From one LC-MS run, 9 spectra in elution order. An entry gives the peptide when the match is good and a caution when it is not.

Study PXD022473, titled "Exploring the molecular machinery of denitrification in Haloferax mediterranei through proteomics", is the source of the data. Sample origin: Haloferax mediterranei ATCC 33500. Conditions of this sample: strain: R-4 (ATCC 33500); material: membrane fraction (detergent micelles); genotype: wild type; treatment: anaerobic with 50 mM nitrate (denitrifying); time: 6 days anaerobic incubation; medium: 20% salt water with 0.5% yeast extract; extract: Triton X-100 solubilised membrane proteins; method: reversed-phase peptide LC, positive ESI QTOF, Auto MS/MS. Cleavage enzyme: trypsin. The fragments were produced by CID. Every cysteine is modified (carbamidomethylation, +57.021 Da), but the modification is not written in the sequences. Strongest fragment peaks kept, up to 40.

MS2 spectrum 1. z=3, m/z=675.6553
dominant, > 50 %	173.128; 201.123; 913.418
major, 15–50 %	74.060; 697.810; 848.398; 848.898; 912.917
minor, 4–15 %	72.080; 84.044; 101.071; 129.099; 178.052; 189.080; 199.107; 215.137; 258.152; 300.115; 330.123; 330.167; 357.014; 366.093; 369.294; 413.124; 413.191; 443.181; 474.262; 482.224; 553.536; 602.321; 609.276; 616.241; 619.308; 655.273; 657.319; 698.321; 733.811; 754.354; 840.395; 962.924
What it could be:
  TVESTLGELNNDQGANNVK and a sodium ion in place of a proton (+21.982 Da), position not fixed by the fragments, probability 40%
Annotated peaks: 72.080 is imm(V); 74.060 is y1++; 84.044 is imm(E-H2O); 101.071 is imm(Q); 173.128 is a2; 201.123 is b2; 215.137 is int TL; 330.167 is b3; 474.262 is y4; 602.321 is y6; 697.810 is y13++; 754.354 is y14++; 848.398 is y16++; 848.898 is y16++ M+1; 912.917 is y17++; 913.418 is y17++ M+1

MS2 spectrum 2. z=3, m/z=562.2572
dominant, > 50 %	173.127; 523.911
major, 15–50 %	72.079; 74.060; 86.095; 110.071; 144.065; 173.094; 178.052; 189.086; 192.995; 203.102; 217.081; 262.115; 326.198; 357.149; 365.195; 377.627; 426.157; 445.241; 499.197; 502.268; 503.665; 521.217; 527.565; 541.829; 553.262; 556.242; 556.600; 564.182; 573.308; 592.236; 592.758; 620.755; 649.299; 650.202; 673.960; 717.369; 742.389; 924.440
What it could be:
  DTATIDGSLEAAGGNVR plus a potassium ion in place of a proton (+37.956 Da), site not determined, probability 40%
Annotated peaks: 72.079 is imm(V); 74.060 is imm(T); 86.095 is imm(L/I); 189.086 is a2; 217.081 is b2; 502.268 is y5; 523.911 is y16+++; 556.242 is p-H2O+++; 573.308 is y6; 924.440 is y9

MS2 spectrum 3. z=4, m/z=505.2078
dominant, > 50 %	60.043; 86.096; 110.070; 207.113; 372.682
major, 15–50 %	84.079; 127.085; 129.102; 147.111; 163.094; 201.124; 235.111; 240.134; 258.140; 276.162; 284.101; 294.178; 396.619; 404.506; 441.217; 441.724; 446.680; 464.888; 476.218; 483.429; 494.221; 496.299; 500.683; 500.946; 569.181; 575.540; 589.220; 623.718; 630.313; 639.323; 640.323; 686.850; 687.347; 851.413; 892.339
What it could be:
  SFDIGYDGEDHHIMSEK with a potassium ion in place of a proton (+37.956 Da) (unlocalised), probability 40%
Annotated peaks: 60.043 is a1; 84.079 is imm(K-NH3); 86.096 is imm(L/I); 110.070 is imm(H); 129.102 is y1-H2O; 147.111 is y1; 207.113 is a2; 258.140 is y2-H2O; 372.682 is y6++; 441.217 is y7++; 476.218 is y4-H2O; 494.221 is y4; 500.946 is p-NH3++++; 892.339 is y15++

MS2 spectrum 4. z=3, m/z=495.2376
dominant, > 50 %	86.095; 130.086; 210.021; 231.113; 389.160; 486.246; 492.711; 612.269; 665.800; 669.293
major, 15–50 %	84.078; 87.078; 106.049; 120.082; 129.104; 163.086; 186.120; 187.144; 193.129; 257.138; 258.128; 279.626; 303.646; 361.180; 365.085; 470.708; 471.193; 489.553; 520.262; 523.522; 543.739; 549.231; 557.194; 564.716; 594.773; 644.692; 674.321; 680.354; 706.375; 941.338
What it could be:
  LFHETQFDAPLK with a potassium ion in place of a proton (+37.956 Da); the site is not settled, probability 30%
Annotated peaks: 86.095 is imm(L/I); 120.082 is imm(F); 129.104 is y1-H2O; 130.086 is y1-NH3; 389.160 is b6-NH3++; 471.193 is b7++; 489.553 is p-NH3+++; 543.739 is y9++; 612.269 is y10++; 669.293 is b11++

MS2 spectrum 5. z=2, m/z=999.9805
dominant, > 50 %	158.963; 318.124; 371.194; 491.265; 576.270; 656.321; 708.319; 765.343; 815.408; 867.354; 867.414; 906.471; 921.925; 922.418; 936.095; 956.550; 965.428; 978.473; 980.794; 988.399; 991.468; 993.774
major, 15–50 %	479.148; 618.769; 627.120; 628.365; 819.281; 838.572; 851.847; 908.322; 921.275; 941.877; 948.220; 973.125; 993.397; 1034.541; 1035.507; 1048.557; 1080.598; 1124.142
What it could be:
  [Carbamyl]-IDVVDALHQPEYTGENR, probability 35%
Annotated peaks: 371.194 is b3; 576.270 is y5; 656.321 is b6; 765.343 is y13++; 906.471 is b8; 921.925 is y16++; 965.428 is y8; 991.468 is p-NH3++; 1034.541 is b9

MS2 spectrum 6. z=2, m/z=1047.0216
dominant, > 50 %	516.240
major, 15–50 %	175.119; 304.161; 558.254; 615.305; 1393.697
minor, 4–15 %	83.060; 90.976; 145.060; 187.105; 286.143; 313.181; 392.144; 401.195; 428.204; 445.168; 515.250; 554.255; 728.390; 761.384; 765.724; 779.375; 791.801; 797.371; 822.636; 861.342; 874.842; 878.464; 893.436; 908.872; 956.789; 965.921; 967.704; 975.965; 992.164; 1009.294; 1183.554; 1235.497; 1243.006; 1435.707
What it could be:
  [Carbamyl]-VLDGSGQPIDGGPEIVPDER, probability 85%
Annotated peaks: 145.060 is int GS; 175.119 is y1; 304.161 is y2; 515.250 is b5; 516.240 is y4; 554.255 is b6-H2O; 615.305 is y5; 728.390 is y6; 761.384 is y14++; 779.375 is b8-H2O; 797.371 is b8; 893.436 is b9-NH3; 975.965 is y19++; 1183.554 is y11; 1393.697 is y13

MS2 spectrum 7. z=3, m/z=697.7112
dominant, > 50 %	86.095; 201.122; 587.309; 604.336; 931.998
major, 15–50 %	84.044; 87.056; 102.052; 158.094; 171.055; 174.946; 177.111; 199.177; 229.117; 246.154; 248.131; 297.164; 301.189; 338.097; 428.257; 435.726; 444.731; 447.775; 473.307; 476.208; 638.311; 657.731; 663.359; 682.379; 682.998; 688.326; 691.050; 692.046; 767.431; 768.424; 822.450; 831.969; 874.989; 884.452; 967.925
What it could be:
  DLNSQGLRPPVDVLPS[Formyl]LSR, probability 20%
  DLNSQGLRPPVDVLPSLS[Formyl]R, probability 20%
Annotated peaks under the best match: 84.044 is imm(Q-NH3); 86.095 is imm(L/I); 87.056 is imm(N); 158.094 is y1-NH3; 201.122 is a2; 229.117 is b2; 587.309 is y5; 604.336 is y11++; 638.311 is b12-NH3++; 682.379 is y12++; 767.431 is y14++; 822.450 is y15-H2O++; 874.989 is y16++; 884.452 is b8; 931.998 is y17++

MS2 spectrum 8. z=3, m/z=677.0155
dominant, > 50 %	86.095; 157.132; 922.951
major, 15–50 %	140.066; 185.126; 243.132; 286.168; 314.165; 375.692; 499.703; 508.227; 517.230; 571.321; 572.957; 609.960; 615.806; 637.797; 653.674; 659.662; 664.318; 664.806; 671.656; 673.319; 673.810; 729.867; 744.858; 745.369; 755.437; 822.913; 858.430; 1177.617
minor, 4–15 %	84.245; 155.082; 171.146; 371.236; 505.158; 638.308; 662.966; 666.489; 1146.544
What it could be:
  ALEAGVPVEEIQAIEAVPR with a calcium ion in place of two protons (+37.947 Da); the site is not settled, probability 40%
Annotated peaks: 86.095 is imm(L/I); 157.132 is a2; 185.126 is b2; 243.132 is int LE; 286.168 is y5++; 314.165 is b3; 371.236 is y3; 571.321 is y5; 637.797 is y11-H2O++; 638.308 is y11-NH3++; 744.858 is y13++; 755.437 is y7; 822.913 is y15++; 858.430 is y16++; 922.951 is y17++; 1146.544 is b11

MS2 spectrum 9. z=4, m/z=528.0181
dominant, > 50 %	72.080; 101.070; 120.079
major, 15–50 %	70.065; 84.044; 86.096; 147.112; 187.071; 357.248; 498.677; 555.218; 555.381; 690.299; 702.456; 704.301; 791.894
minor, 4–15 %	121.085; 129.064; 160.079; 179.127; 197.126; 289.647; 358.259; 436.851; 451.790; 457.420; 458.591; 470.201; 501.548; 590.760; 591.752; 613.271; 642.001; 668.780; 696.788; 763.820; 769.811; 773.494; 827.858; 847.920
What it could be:
  DALDIEEGDLVQAFVVPIK + a calcium ion in place of two protons (+37.947 Da) (site open), probability 40%
Annotated peaks: 70.065 is imm(P); 72.080 is imm(V); 84.044 is imm(E-H2O); 86.096 is imm(L/I); 101.070 is imm(Q); 120.079 is imm(F); 147.112 is y1; 179.127 is y3++; 187.071 is b2; 197.126 is int VP; 357.248 is y3; 555.381 is y5; 702.456 is y6; 773.494 is y7